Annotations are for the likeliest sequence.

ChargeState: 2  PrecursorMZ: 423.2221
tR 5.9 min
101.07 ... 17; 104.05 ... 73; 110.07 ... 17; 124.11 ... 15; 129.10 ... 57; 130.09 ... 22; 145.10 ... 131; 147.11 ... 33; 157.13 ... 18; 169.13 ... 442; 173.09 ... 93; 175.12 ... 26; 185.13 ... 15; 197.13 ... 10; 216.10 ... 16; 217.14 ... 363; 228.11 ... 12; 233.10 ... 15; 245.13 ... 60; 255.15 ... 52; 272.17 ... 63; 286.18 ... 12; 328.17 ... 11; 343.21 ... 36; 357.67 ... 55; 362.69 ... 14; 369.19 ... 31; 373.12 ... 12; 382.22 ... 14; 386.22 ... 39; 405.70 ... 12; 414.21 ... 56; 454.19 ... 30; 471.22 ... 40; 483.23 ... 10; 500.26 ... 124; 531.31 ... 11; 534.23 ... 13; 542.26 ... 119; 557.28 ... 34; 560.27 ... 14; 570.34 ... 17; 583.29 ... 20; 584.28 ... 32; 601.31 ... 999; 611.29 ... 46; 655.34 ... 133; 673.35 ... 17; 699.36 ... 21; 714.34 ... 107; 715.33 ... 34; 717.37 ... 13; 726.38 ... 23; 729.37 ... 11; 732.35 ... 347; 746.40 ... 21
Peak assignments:
M immonium: 104.05
y1: 175.12
internal TN: 216.10
a2: 217.14
internal MT: 233.10
b2: 245.13
y2-17: 255.15
y2: 272.17
b3-18: 328.17
y6-18^2: 357.67
y3-17: 369.19
y3: 386.22
prec-18^2: 414.21
y4-17: 483.23
y4: 500.26
y5-17: 584.28
y5: 601.31
y6-18: 714.34
y6-17: 715.33
y6: 732.35
Assignment: LMTNNPR (near certain, 99%)
Chemical formula: C34H60N12O11S; Calculated monoisotopic mass: 844.4225 Da; Bonds covered: 6 of 6; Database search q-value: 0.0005; Protein's organism: Acididesulfobacillus acetoxydans; Stretches of unproven order: none

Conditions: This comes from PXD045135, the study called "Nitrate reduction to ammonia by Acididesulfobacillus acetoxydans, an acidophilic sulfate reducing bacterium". Species: Acididesulfobacillus acetoxydans. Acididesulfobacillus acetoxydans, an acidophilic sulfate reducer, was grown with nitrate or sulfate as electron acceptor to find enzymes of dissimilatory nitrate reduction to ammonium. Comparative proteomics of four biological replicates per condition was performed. Conditions of this sample: strain: DSM 29876; material: cells; medium: anoxic basal medium with glycerol and yeast extract; time: mid-exponential phase; treatment: sulfate as electron acceptor (20 mM sulfate). Digest: trypsin. Acquired on Orbitrap Exploris 480 with HCD.